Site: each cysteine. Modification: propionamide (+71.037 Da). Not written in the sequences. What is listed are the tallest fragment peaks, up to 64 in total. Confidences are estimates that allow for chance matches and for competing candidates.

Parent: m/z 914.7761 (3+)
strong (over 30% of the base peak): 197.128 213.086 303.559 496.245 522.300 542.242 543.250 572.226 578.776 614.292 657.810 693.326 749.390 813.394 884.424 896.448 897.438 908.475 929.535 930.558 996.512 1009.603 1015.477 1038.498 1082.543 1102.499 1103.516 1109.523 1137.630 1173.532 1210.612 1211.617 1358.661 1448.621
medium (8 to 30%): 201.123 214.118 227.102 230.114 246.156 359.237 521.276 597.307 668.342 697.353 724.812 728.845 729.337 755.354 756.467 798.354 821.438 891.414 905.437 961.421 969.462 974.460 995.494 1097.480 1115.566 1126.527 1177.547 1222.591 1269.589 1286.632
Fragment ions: y4 496.245, y7 813.394, y8 884.424, y9 1015.477, y10 1102.499, y11 1173.532, y12 1286.632, b3 230.114, b10 755.354, b12 897.438, b15 1126.527, y7-64 749.390, y10-64 1038.498, y10-17^2+ 543.250, y12-17 1269.589, AAA internal 214.118
Plausible peptides:
* SAAPGGGSVAAASAAMGAALASMAGLM(ox)TYGR (prob. 90%)
Formula: C113H188N34O39S3
Precursor mass error: +4.7 ppm
Bond coverage: 11 of 30
Order not fixed by the main ion series: S1-A3, P4-A10, S13-A15, M16-A19, G25-M27, T28-R31
Probable co-eluting peptide: VSPETVDSVVVGNVM(ox)QSSSDAIYLAR, charge 3, m/z 913.79; its peaks: y2 246.156, y3 359.237, y4 522.300, y8 908.475, y10 1082.543

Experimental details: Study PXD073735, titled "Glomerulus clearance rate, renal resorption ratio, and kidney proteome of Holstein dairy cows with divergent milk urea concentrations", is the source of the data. This one is from Bos taurus. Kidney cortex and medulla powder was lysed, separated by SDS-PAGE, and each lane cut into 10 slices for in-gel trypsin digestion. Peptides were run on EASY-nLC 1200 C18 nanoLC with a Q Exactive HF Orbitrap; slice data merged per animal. Sample conditions: strain: German Holstein; material: kidney cortex and medulla; medium: total mixed ration, 15% crude protein. Enzymatic digestion was performed using trypsin. Instrument for these spectra: Q Exactive HF.